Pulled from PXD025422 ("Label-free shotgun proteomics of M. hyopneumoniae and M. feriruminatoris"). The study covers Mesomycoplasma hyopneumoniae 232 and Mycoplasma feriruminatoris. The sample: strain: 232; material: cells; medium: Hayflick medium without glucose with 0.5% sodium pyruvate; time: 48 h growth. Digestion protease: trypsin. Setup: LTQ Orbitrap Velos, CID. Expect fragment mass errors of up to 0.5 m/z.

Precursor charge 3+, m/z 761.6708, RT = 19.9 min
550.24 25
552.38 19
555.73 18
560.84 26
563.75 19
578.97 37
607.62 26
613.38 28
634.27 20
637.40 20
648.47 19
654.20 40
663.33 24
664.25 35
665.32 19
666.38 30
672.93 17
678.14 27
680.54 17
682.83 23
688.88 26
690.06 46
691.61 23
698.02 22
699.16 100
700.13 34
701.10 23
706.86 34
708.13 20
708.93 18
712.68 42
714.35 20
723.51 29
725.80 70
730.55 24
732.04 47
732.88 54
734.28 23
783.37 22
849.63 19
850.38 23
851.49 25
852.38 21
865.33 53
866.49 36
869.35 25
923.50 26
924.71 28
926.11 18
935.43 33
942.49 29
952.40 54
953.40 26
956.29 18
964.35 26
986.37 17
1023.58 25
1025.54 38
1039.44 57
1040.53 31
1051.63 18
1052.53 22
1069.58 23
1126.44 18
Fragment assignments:
y5: 550.24
y6: 664.25
y8: 865.33
y9: 952.40
y10: 1039.44
y11: 1126.44
y11 2+: 563.75
y17 2+: 850.38
b8: 869.35
b10: 1069.58
b11 2+: 578.97
b18 2+: 924.71
b10-NH3: 1052.53
y6 M+1: 665.32
y8 M+1: 866.49
y9 M+1: 953.40
y10 M+1: 1040.53
Match: EVKPESAQAESSSSNSNDSNSK with an M+1 precursor
Probability correct: 0.85
Also possible: another sequence or form (0.15)
Chemical formula: C88H144N28O43; From protein: PB1 domain-containing protein (mhp683, Q5ZZM4); Observed mass: 2281.991 Da (M+1 peak); Residues whose order the peaks leave open: E1-E5, S6-Q8, A9-E10, N15-S16, S19-K22